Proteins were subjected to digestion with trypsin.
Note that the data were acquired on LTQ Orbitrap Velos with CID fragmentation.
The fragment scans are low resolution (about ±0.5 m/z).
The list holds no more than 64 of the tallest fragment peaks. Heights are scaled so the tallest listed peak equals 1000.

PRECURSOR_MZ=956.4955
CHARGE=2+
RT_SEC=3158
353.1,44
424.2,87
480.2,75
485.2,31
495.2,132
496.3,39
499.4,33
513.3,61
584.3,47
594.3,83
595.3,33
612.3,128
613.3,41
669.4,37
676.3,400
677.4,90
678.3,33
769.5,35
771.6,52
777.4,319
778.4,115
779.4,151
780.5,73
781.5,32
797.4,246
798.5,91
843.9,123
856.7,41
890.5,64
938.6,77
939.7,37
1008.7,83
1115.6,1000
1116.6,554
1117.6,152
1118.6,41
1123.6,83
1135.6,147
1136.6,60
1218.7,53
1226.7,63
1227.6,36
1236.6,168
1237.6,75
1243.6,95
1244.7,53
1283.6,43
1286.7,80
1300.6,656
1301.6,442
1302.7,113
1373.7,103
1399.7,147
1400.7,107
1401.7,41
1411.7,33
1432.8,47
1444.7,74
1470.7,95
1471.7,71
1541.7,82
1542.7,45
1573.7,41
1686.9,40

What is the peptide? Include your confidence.
1) EAGIAAVGQPQITPVSMDK: 99%

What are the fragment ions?
480.2,y(4)+
676.3,y(6)+ +PV
777.4,y(7)+ +T
890.5,y(8)+ +I
1115.6,y(10)+ +PQ
1243.6,y(11)+ +Q
1300.6,y(12)+ +G
1399.7,y(13)+ +V
1470.7,y(14)+ +A
1541.7,y(15)+ +A
771.6,y(15)++
856.7,y(17)++ +GI
513.3,b(6)+
612.3,b(7)+ +V
669.4,b(8)+ +G
797.4,b(9)+ +Q
1135.6,b(12)+ +PQI
1236.6,b(13)+ +T
1432.8,b(15)+ +PV
1226.7,y(11)-NH3+
1283.6,y(12)-NH3+
353.1,b(4)-H2O+
424.2,b(5)-H2O+
495.2,b(6)-H2O+
594.3,b(7)-H2O+
779.4,b(9)-H2O+
1218.7,b(13)-H2O+
485.2,a(6)+
584.3,a(7)+
613.3,b(7)+ isotope
677.4,y(6)+ isotope
778.4,y(7)+ isotope
798.5,b(9)+ isotope
1116.6,y(10)+ isotope
1136.6,b(12)+ isotope
1227.6,y(11)-NH3+ isotope
1237.6,b(13)+ isotope
1244.7,y(11)+ isotope
1301.6,y(12)+ isotope
1400.7,y(13)+ isotope
1471.7,y(14)+ isotope
1542.7,y(15)+ isotope

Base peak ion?
m/z: 1115.6 | Ion: y(10)+ | Description: the last 10 residues (PQITPVSMDK), charge 1+